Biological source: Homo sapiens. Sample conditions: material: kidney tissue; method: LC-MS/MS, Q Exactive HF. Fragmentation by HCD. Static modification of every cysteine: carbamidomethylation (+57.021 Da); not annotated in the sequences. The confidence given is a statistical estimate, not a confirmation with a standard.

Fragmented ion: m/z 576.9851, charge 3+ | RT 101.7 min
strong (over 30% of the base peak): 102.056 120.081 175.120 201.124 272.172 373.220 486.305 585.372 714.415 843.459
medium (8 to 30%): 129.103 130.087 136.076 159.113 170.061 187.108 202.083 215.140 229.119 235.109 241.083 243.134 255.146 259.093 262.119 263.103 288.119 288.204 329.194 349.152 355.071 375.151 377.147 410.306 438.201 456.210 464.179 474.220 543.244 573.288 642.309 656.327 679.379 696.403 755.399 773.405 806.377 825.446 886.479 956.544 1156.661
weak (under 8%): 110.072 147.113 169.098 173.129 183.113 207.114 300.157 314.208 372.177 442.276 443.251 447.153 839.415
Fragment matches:
Imm-E 102.056
a(2) 159.113
b(2)-H2O 169.098
internal SL-CO 173.129
y(1) 175.120
internal SL-H2O 183.113
b(2) 187.108
internal SL 201.124
internal IT 215.140
internal EV 229.119
internal EE-H2O 241.083
internal LE 243.134
y(2)-NH3 255.146
internal EE 259.093
y(2) 272.172
internal SEA 288.119
internal EAV 300.157
internal SLL 314.208
internal LEE 372.177
y(3) 373.220
internal SSEA 375.151
internal SLLE 443.251
b(5)-H2O 456.210
b(5) 474.220
y(4) 486.305
b(6) 573.288
y(5) 585.372
b(7)-H2O 642.309
y(6)-H2O 696.403
y(6) 714.415
b(8)-H2O 755.399
b(8) 773.405
y(7)-H2O 825.446
y(7) 843.459
y(8) 956.544
y(10) 1156.661
Candidate: VSSEAVSLLEEVITPR
How sure: very high
Modifications: none
Formula: C75H129N19O27
Calculated mass: 1727.9305 Da
Bond coverage: 11 of 15
Source protein: RNA cytidine acetyltransferase (NAT10, Q9H0A0)
Residues: 673-688
Species: Homo sapiens
Precursor neutral mass: 1727.933 Da